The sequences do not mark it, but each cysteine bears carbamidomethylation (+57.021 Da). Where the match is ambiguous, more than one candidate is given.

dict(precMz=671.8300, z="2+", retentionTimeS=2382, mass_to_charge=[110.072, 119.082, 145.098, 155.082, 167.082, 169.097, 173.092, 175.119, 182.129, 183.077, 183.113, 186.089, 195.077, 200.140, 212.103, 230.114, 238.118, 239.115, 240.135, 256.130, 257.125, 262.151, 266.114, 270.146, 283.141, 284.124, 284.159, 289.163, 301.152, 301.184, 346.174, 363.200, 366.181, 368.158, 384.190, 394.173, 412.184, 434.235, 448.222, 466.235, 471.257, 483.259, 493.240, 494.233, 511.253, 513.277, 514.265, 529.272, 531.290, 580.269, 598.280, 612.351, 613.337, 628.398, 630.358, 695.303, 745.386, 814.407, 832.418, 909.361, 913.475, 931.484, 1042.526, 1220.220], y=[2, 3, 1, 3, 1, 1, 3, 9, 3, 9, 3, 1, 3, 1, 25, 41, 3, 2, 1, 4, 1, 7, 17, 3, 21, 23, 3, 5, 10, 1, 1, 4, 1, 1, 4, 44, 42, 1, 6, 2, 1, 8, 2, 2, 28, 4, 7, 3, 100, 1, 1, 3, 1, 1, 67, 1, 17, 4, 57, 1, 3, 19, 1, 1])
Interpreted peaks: 175.119 y1 +R; 262.151 y2 +S; 363.200 y3 +T; 434.235 y4 +A; 531.290 y5 +P; 630.358 y6 +V; 745.386 y7 +D; 832.418 y8 +S; 931.484 y9 +V; 183.077 b2 +[Gln->pyro-Glu]-QA; 284.124 b3 +T; 412.184 b4 +Q; 511.253 b5 +V; 598.280 b6 +S; 346.174 y3-NH3; 513.277 y5-H2O; 514.265 y5-NH3; 612.351 y6-H2O; 613.337 y6-NH3; 814.407 y8-H2O; 913.475 y9-H2O; 1042.526 y10-NH3; 266.114 b3-H2O; 394.173 b4-H2O; 493.240 b5-H2O; 580.269 b6-H2O; 695.303 b7-H2O; 155.082 a2; 256.130 a3; 384.190 a4; 483.259 a5; 145.098 AT-CO internal; 169.097 PA internal; 173.092 AT internal; 212.103 TQ-H2O internal; 230.114 TQ internal; 270.146 PAT internal; 283.141 ATQ-H2O internal; 301.152 ATQ internal
Peptide call: [Gln->pyro-Glu]-QATQVSDVPATSR
Confidence: good
Alternatives: -
Modified residues: cyclisation to pyroglutamate on the N-terminus | Matched intensity: 92% | Backbone bonds with an ion: 11 of 12 | Species: Homo sapiens | Precursor neutral mass: 1341.645 Da | Residues whose order the peaks leave open: Q1-A2

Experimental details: Sample from Homo sapiens. Fragmentation | HCD.